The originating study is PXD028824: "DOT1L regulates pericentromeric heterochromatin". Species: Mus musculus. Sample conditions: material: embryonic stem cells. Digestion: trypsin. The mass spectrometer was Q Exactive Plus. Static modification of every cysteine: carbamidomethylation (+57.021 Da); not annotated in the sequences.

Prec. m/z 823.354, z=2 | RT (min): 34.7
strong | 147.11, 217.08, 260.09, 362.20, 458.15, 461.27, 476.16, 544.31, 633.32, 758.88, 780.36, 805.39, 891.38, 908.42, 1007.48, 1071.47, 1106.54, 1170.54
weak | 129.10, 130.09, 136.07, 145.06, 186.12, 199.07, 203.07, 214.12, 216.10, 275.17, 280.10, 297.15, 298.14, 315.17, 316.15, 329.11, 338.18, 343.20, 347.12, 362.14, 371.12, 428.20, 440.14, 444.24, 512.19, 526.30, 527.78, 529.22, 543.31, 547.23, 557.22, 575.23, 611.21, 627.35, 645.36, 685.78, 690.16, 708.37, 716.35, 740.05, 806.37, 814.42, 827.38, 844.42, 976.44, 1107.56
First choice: SGDSEVYQM[+15.9949]GDVSQK
Probability: 0.99
Next best: none
Mods: oxidation on M9; Formula: C66H104N18O29S; Calculated monoisotopic mass: 1644.6937 Da; Share of listed intensity explained: 67%; Bond coverage: 12 of 14; Protein match: Single-stranded DNA-binding protein, mitochondrial (Ssbp1, Q9CYR0); Taxon: Mus musculus; Neutral mass: 1644.693 Da; Stretches of unproven order: S1-G2, G10-D11
Peak labels: 129.10 (y1-18) | 130.09 (y1-17) | 136.07 (Y immonium) | 145.06 (b2) | 147.11 (y1) | 199.07 (SE-18 internal) | 203.07 (DS internal) | 216.10 (SQ internal) | 217.08 (SE internal) | 260.09 (b3) | 275.17 (y2) | 297.15 (VSQ-18 internal) | 298.14 (SEV-18 internal) | 315.17 (VSQ internal) | 316.15 (SEV internal) | 329.11 (b4-18) | 347.12 (b4) | 362.20 (y3) | 444.24 (y4-17) | 458.15 (b5-18) | 461.27 (y4) | 476.16 (b5) | 547.23 (a6) | 557.22 (b6-18) | 575.23 (b6) | 633.32 (y6) | 716.35 (y7-64) | 780.36 (y7) | 844.42 (y8-64) | 891.38 (y8-17) | 908.42 (y8) | 1007.48 (y9-64) | 1071.47 (y9) | 1106.54 (y10-64) | 1170.54 (y10)